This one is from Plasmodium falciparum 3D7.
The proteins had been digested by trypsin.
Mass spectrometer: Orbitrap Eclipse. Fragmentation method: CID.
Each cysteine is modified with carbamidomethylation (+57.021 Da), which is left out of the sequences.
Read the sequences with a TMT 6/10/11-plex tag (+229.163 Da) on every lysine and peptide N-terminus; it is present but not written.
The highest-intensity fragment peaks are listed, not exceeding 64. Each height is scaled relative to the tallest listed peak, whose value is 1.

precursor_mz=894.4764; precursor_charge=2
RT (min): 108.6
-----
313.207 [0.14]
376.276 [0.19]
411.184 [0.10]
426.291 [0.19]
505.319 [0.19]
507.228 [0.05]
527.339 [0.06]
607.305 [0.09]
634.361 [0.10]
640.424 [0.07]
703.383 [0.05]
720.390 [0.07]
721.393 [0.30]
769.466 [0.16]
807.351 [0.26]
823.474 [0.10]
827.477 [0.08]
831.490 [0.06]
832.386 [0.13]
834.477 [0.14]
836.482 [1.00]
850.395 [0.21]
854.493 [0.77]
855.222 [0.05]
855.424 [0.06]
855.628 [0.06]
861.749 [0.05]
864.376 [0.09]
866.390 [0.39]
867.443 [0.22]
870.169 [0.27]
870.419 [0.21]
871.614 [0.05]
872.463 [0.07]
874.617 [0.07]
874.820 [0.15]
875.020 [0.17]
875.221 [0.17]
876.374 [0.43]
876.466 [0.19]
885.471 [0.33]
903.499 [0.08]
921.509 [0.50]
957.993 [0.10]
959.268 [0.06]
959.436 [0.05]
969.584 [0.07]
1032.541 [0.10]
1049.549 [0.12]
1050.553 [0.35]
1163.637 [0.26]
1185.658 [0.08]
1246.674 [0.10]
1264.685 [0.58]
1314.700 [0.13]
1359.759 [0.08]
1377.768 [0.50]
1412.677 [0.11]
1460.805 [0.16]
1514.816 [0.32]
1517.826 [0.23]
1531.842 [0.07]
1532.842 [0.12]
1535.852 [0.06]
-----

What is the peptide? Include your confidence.
T[Phospho]ITLESLSEEK
Certainty: 99%

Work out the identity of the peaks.
y1 (376.276) | b1 (411.184) | b2-H3PO4 (426.291) | y2 (505.319) | b3-H3PO4 (527.339) | b3-H2O (607.305) | y3 (634.361) | b4-H3PO4 (640.424) | y4-H2O (703.383) | b4-H2O (720.390) | y4 (721.393) | b5-H3PO4 (769.466) | y5 (834.477) | b5 (867.443) | precursor-H2O++ (885.471) | y6-H2O (903.499) | y6 (921.509) | b7-H3PO4 (969.584) | y7-H2O (1032.541) | b7-H2O (1049.549) | y7 (1050.553) | y8 (1163.637) | b9-H3PO4 (1185.658) | y9-H2O (1246.674) | y9 (1264.685) | b10-H3PO4 (1314.700) | y10-H2O (1359.759) | y10 (1377.768) | b10 (1412.677)

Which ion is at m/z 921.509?
m/z 921.509 is assigned as y6, that is, the last 6 residues (SLSEEK), charge 1+.

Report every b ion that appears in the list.
b1, b5 and b10.

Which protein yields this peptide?
Uncharacterized protein (PF3D7_1217500, Q8I5N3), residues 2 to 12.

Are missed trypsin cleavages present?
Missed sites: 0.